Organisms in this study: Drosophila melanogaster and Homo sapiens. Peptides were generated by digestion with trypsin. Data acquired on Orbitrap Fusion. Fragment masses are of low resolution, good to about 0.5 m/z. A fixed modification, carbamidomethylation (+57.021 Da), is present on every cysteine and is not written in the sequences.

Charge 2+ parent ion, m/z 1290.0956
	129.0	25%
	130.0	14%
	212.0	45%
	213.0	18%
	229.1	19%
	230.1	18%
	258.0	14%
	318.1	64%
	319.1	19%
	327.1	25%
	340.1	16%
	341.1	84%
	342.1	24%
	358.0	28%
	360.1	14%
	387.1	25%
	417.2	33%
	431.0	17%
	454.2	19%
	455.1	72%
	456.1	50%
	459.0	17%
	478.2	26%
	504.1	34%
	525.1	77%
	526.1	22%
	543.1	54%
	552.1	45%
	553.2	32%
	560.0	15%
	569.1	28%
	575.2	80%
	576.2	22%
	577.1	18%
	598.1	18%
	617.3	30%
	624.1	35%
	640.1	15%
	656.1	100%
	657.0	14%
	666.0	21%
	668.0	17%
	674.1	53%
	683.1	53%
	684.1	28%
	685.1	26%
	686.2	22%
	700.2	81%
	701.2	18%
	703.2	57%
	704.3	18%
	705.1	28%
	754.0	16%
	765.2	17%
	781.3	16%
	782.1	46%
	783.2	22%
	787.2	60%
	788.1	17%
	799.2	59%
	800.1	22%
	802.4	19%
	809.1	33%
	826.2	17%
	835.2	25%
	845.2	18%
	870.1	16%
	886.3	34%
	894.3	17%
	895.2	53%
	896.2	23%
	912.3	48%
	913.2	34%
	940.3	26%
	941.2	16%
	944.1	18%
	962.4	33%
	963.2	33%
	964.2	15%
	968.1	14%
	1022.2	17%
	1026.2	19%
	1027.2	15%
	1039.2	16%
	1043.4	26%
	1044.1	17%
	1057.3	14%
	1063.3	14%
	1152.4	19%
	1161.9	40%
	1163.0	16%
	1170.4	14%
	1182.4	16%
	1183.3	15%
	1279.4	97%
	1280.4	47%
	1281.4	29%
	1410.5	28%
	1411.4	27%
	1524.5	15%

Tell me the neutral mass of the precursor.
2578.177 Da, from (m/z − 1.00728) × 2.

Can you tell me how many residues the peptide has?
A total of 23 residues.

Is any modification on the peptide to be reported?
No modifications to list.

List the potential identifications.
WAPNENNMVIMPGYCVQGTVGNK, near certain

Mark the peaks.
318.1,y3
417.2,y4
575.2,y6
703.2,y7
802.4,y8
962.4,y9
1182.4,y11
1279.4,y12
1410.5,y13
1161.9,y21²⁺
258.0,b2
598.1,b5
826.2,b7
129.0,y1-H2O
809.1,b7-NH3
940.3,b8-NH3
1039.2,b9-NH3
1152.4,b10-NH3
327.1,a3
576.2,y6 isotope
704.3,y7 isotope
941.2,b8-NH3 isotope
1183.3,y11 isotope
1280.4,y12 isotope
1411.4,y13 isotope

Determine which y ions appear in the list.
y3, y4, y6, y7, y8, y9, y11, y12, y13 and y21.

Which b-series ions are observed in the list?
b2, b5 and b7.

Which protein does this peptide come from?
Integrator complex subunit 11 (IntS11, Q9VAH9, Drosophila melanogaster), residues 340 to 362.